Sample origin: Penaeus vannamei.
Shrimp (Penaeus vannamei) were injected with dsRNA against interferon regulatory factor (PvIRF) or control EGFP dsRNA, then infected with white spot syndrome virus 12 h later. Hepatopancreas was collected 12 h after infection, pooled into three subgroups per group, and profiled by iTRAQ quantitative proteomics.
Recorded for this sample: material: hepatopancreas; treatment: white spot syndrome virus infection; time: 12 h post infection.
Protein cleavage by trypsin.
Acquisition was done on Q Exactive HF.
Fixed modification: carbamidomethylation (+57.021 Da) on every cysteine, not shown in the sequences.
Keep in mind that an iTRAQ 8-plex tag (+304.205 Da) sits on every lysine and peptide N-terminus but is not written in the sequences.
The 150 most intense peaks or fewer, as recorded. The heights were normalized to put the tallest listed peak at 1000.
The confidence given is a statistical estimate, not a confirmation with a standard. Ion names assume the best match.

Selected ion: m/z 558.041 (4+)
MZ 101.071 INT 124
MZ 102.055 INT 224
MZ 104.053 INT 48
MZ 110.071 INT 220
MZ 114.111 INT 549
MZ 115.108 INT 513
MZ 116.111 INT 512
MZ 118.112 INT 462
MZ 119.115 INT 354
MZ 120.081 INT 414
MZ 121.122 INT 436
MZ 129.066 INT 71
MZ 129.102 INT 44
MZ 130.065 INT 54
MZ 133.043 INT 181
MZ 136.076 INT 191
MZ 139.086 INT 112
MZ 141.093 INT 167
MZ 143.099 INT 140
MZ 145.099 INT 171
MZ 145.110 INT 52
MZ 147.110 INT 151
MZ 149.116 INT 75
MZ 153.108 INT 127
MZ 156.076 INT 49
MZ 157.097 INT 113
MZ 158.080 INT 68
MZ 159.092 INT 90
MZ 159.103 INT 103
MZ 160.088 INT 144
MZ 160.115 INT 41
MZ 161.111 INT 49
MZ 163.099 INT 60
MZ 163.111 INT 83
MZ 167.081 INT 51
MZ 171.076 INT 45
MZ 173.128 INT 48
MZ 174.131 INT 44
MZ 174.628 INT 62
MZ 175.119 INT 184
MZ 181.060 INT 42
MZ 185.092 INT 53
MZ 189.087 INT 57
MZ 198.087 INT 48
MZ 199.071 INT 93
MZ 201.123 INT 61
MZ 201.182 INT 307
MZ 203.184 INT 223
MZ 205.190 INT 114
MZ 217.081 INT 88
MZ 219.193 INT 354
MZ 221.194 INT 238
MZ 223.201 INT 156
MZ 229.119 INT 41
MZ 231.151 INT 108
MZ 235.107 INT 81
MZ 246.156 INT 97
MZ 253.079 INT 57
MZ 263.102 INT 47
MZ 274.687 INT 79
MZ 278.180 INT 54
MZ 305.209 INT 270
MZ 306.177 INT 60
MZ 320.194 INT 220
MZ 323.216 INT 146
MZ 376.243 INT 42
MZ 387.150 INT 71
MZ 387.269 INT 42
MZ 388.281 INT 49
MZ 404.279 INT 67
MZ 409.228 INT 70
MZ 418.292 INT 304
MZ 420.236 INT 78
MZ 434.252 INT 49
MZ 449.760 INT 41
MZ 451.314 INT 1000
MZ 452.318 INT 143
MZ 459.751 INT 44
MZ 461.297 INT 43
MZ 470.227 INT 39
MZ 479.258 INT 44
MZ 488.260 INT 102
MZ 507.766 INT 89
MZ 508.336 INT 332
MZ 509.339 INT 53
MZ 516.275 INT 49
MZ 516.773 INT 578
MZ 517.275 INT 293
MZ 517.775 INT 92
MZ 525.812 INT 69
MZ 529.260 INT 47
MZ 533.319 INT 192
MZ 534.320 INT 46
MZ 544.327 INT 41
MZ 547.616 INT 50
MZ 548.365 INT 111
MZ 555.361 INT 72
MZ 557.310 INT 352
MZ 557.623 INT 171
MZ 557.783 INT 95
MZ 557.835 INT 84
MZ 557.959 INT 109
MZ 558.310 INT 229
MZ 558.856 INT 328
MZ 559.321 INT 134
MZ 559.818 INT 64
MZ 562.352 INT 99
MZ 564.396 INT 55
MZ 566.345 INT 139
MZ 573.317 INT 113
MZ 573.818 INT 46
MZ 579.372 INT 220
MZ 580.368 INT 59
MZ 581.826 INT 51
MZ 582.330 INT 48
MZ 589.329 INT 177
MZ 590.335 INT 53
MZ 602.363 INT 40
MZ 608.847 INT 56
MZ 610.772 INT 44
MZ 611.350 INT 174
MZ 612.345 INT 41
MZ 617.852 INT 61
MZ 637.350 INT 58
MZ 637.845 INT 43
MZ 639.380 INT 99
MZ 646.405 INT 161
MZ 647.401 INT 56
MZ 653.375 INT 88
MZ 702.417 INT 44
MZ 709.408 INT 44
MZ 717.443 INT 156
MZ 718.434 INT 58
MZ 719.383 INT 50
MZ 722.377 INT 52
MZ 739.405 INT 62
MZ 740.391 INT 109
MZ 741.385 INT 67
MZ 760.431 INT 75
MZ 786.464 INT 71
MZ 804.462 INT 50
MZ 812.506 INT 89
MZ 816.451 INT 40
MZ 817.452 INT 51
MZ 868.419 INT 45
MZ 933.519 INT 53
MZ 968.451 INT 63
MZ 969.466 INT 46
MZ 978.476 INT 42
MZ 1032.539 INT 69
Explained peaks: 101.071 imm Q; 102.055 imm E; 110.071 imm H; 114.111 reporter ion; 115.108 reporter ion; 116.111 reporter ion; 118.112 reporter ion; 119.115 reporter ion; 121.122 reporter ion; 133.043 imm C(cam); 278.180 b2^2; 306.177 y2^2; 409.228 b4^2; 418.292 b1; 451.314 y1; 452.318 y1 iso1; 459.751 b5^2; 470.227 y5-NH3^2; 479.258 b6-H2O^2; 488.260 b6^2; 507.766 b7-H2O^2; 516.773 b7^2; 517.275 b7^2 iso1; 517.775 b7^2 iso2; 555.361 b2; 573.317 b8^2; 573.818 b8^2 iso1; 611.350 y2; 637.350 b9^2; 702.417 b3; 722.377 y3-H2O; 740.391 y3; 817.452 b4; 1032.539 b7
Proposed peptide: LHFDTGGLQSEECK (confident, 99%)
Modifications: only the fixed ones; Calculated monoisotopic mass: 2228.1357 Da; Share of listed intensity explained: 38%; Protein match: Golgi apparatus protein 1 (C7M84_014284, A0A423STU4); Protein's organism: Penaeus vannamei; Neutral mass: 2228.135 Da